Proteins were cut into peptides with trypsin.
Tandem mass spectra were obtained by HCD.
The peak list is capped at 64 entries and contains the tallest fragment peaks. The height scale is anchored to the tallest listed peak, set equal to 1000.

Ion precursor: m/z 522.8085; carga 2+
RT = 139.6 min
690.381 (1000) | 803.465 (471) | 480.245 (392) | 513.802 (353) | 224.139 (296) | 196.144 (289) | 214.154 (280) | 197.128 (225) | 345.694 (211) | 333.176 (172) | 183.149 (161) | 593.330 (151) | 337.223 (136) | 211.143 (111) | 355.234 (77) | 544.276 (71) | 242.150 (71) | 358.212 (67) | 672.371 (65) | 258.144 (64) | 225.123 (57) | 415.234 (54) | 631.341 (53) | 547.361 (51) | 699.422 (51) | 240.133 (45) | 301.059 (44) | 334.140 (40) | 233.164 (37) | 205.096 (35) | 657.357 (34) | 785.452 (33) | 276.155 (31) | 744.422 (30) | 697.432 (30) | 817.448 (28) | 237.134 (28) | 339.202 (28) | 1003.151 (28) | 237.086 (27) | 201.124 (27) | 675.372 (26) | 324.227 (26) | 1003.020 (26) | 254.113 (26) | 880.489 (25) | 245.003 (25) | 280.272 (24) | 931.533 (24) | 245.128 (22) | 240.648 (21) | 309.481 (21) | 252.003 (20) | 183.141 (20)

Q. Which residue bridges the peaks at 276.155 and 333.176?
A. gap=57.021; residue=glycine (G); residue mass=57.021

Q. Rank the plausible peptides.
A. QLLPLFGEK 99%

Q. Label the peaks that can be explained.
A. 276.155 [y2 +EK] | 333.176 [y3 +G] | 480.245 [y4 +F] | 593.330 [y5 +L] | 690.381 [y6 +P] | 345.694 [y6²⁺] | 803.465 [y7 +L] | 242.150 [b2 +QL] | 355.234 [b3 +L] | 258.144 [y2-H2O] | 672.371 [y6-H2O] | 785.452 [y7-H2O] | 224.139 [b2-H2O] | 225.123 [b2-NH3] | 337.223 [b3-H2O] | 547.361 [b5-H2O] | 880.489 [b8-H2O] | 214.154 [a2] | 513.802 [precursor-H2O²⁺] | 183.149 [int(LP-CO)] | 205.096 [int(FG)] | 211.143 [int(LP)] | 324.227 [int(LLP)] | 334.140 [int(FGE)] | 358.212 [int(PLF)] | 415.234 [int(PLFG)] | 544.276 [int(PLFGE)]